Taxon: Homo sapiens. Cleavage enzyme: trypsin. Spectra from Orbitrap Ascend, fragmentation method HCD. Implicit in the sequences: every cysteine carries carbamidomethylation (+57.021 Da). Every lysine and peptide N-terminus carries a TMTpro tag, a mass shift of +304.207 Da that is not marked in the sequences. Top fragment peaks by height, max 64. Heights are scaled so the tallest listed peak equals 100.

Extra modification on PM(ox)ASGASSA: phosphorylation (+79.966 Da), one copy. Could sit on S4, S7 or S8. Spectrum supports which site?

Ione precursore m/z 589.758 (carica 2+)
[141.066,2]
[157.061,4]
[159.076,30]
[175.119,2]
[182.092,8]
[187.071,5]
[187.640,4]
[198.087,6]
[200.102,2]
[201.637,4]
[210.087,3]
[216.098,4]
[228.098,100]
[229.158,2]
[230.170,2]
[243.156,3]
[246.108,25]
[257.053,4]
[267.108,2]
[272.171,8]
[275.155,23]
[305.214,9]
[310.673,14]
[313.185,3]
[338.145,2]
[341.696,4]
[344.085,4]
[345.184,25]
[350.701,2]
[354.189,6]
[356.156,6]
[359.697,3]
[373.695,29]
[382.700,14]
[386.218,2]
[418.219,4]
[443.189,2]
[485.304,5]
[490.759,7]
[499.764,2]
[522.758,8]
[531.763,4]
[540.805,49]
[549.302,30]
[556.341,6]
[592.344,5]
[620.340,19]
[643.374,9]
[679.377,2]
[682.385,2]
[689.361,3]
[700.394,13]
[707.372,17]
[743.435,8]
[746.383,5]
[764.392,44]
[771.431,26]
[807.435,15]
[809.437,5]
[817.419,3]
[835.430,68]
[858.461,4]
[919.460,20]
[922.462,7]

y2 at 257.053 and b7 at 922.462 can be explained by S8 but not by S7. The ions b4 at 707.372, b5 at 764.392 and b6 at 835.430 fit S8 and not S4. The modified site is S8, giving PM(ox)ASGASS(ph)A.

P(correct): 0.99
Matched peaks: 257.053 [y2], 344.085 [y3], 549.302 [b2], 620.340 [b3], 707.372 [b4], 764.392 [b5], 835.430 [b6], 922.462 [b7], 159.076 [y2-H3PO4], 246.108 [y3-H3PO4], 485.304 [b2-CH4SO], 556.341 [b3-CH4SO], 643.374 [b4-CH4SO], 689.361 [b4-H2O], 700.394 [b5-CH4SO], 746.383 [b5-H2O], 771.431 [b6-CH4SO], 817.419 [b6-H2O], 858.461 [b7-CH4SO], 592.344 [a3], 679.377 [a4], 807.435 [a6], 198.087 [int ASG-H2O], 216.098 [int ASG], 305.214 [tag ion]